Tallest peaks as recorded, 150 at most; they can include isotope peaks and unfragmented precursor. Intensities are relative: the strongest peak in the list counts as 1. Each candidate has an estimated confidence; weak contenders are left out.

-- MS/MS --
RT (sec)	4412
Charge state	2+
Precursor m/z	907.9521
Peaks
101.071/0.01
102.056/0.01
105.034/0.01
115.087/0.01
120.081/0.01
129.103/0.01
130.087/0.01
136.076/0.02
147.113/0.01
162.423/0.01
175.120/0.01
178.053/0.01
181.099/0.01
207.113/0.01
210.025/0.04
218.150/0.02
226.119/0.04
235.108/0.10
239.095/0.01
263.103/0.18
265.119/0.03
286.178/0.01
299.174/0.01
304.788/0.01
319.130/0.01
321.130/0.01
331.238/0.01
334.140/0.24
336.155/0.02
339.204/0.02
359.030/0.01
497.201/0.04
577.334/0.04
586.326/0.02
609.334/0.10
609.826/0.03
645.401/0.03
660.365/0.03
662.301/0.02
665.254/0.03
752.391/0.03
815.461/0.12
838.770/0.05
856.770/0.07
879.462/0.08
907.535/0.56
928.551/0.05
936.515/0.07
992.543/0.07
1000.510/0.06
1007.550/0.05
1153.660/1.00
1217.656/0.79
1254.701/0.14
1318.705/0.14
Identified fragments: imm Q (101.071), imm F (120.081), y(1)-H2O (129.103), y(1)-NH3 (130.087), imm Y (136.076), y(1) (147.113), y(2) (218.150), PQ internal (226.119), a(2) (235.108), b(2) (263.103), YT internal (265.119), y(3) (331.238), b(3) (334.140), AYT internal (336.155), PQI internal (339.204), b(4) (497.201), y(11)-CH4SO 2+ (577.334), y(11) 2+ (609.334), y(8)-CH4SO (815.461), y(8) (879.462), y(9)-CH4SO (928.551), y(9) (992.543), y(11)-CH4SO (1153.660), y(11) (1217.656), y(12)-CH4SO (1254.701), y(12) (1318.705)
Peptide: DFAYTPQISM[+15.9949]KDAIAK
ID confidence: very strong
Alternative assignments: -
PTMs: oxidation on M10; Formula: C81H127N19O26S; Calculated mass: 1813.8920 Da; Precursor mass error: -1.3 ppm; Matched intensity: 74%; Bond coverage: 9 of 15; Source protein: 3-beta hydroxysteroid dehydrogenase/isomerase domain-containing protein (CHLRE_12g518650v5, A8J664); Location: 354-369; Protein's organism: Chlamydomonas reinhardtii; Stretches of unproven order: D1-F2, P6-Q7, S9-A13

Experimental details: Sample origin: Chlamydomonas reinhardtii. Lipid droplets were isolated from nitrogen-starved Chlamydomonas reinhardtii wild type and two abhd1 insertional knockout mutants. Label-free proteomics compares the LD protein composition between the mutants and wild type, with three replicates each. The digesting enzyme was trypsin. Instrument | Q Exactive HF.